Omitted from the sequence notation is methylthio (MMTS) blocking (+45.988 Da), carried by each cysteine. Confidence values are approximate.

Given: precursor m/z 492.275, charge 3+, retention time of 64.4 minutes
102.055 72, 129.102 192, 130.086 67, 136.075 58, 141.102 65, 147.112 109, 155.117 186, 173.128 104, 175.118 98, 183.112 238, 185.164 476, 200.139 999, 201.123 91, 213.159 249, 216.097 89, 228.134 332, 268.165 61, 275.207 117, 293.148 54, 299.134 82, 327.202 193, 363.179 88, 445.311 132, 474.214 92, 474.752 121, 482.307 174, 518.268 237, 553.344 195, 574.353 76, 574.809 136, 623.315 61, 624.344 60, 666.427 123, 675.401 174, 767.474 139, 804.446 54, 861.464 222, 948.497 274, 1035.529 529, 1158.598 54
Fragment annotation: 147.112 (y1), 275.207 (y2), 445.311 (y4), 574.353 (y5), 675.401 (y6), 804.446 (y7), 861.464 (y8), 948.497 (y9), 474.752 (y9 2+), 1035.529 (y10), 518.268 (y10 2+), 574.809 (y11 2+), 624.344 (y12 2+), 228.134 (b2), 327.202 (b3), 129.102 (y1-H2O), 130.086 (y1-NH3), 200.139 (a2), 173.128 (internal-LS-CO), 183.112 (internal-LS-H2O), 185.164 (internal-LV-CO), 201.123 (internal-LS), 213.159 (internal-LV), 102.055 (immonium E)
Best candidate: NLVLSSGETEGIKK, probability 0.99
Intensity explained: 76%
Cleavages seen: 11 of 13
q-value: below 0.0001
Species: Saccharomyces cerevisiae
Observed mass: 1473.803 Da
Order not fixed by the main ion series: N1-L2, G11-I12
Looks chimeric with: NTTIAPPIR, 2+, precursor 491.79. Ions: 175.118 (y1), 216.097 (b2), 482.307 (y4), 553.344 (y5), 666.427 (y6), 767.474 (y7)

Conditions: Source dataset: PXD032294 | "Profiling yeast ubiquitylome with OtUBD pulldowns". Organism of origin: Saccharomyces cerevisiae. Conditions of this sample: material: whole cell lysate, affinity pulldown eluate; medium: YPD; time: mid-exponential phase. Digestion was done with trypsin. Tandem mass spectra were obtained on Q Exactive.